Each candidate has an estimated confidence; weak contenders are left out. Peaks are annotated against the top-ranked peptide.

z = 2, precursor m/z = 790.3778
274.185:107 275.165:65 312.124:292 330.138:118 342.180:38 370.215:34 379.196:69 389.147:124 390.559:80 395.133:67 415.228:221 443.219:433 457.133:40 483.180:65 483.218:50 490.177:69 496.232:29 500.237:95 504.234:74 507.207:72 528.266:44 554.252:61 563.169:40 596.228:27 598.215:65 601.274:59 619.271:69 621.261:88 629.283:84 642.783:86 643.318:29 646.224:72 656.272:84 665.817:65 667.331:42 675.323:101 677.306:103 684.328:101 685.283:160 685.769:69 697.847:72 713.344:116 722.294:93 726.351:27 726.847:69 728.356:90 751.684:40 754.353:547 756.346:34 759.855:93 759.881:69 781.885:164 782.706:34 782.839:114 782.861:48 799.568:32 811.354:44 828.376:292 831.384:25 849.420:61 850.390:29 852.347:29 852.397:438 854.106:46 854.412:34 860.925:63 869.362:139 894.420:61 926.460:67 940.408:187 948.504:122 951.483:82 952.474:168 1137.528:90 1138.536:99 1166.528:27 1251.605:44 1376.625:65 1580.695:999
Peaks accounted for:
275.165,y3 +AGK
852.397,y8
951.483,y9 +V
1137.528,y11 +GE
726.351,y14(2+) +SNI
330.138,b3 +[Carbamidomethyl]-ASN
443.219,b4 +I
500.237,b5 +G
629.283,b6 +E
728.356,b7 +V
1376.625,b13
312.124,b3-H2O
483.218,b5-NH3
415.228,a4
389.147,int EVC[Carbamidomethyl]
1138.536,y11 isotope
Candidate: [Carbamidomethyl]-ASNIGEVC[Carbamidomethyl]QFAAAGK
Confidence: fairly high, 85%
Chemical formula: C66H106N20O23S
Calculated monoisotopic mass: 1578.7460 Da
Explained intensity: 28%
Observed mass: 1578.741 Da
Order not shown by the fragments: S2-N3, C8-A12, G14-K15

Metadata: Cleaved with trypsin.